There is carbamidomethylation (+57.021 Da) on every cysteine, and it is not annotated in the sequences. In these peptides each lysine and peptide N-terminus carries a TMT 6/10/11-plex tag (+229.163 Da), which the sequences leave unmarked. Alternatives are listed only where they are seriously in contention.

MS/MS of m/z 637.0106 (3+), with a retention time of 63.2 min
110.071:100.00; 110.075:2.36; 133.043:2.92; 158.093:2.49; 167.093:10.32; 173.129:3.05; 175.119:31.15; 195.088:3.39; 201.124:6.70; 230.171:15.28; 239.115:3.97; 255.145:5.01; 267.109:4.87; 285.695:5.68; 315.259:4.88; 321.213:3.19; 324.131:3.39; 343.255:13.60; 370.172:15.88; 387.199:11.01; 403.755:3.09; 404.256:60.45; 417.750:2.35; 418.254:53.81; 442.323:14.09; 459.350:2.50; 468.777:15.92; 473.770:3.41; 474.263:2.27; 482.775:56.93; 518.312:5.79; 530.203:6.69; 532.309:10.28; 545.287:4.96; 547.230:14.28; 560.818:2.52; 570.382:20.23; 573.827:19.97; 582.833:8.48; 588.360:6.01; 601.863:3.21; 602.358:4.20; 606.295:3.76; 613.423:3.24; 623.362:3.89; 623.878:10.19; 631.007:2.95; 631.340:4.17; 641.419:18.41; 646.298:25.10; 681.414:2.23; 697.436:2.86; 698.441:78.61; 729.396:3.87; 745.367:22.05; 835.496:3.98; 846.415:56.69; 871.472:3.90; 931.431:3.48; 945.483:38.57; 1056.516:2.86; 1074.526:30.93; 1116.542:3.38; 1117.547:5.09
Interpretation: LVQAGHEVTVVCPDR
Estimated confidence: 0.99
Chemical formula: C79[13C]4H138N23[15N]O25S
Error: +0.5 ppm
Explained intensity: 82%
Protein: 5'-nucleotidase SurE (surE, Q31LH6)
Residues: 23-37
Organism: Synechococcus elongatus
Matched peaks: 110.071 [imm(H)], 133.043 [imm(C(cam))], 158.093 [y1-NH3], 167.093 [internal-GH-CO], 173.129 [internal-VT-CO], 175.119 [y1], 195.088 [internal-GH], 201.124 [internal-VT], 230.171 [tag ion], 239.115 [internal-HE-CO], 267.109 [internal-HE], 315.259 [a1], 324.131 [internal-GHE], 343.255 [b1], 370.172 [y3-NH3], 387.199 [y3], 418.254 [b6++], 442.323 [b2], 473.770 [b7-H2O++], 474.263 [b7-NH3++], 482.775 [b7++], 530.203 [y4-NH3], 532.309 [b8++], 547.230 [y4], 570.382 [b3], 573.827 [b9-H2O++], 582.833 [b9++], 606.295 [y10++], 613.423 [a4], 623.362 [b10-H2O++], 631.007 [precursor-H2O+++], 631.340 [precursor-NH3+++], 641.419 [b4], 646.298 [y5], 681.414 [b5-NH3], 698.441 [b5], 745.367 [y6], 835.496 [b6], 846.415 [y7], 945.483 [y8], 1056.516 [y9-H2O], 1074.526 [y9]
Another precursor seems to contribute: LAAEDAAMPR [z=2] - 545.287 [y5], 729.396 [b5], 871.472 [b7], 931.431 [y9]

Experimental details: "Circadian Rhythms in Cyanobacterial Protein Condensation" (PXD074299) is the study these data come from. In terms of species, the sample is from Synechococcus elongatus PCC 7942 = FACHB-805. Sample conditions: strain: PCC 7942; time: dawn; extract: soluble supernatant fraction. Enzyme: trypsin. Instrument used: Orbitrap Fusion Lumos. Fragmentation used: HCD.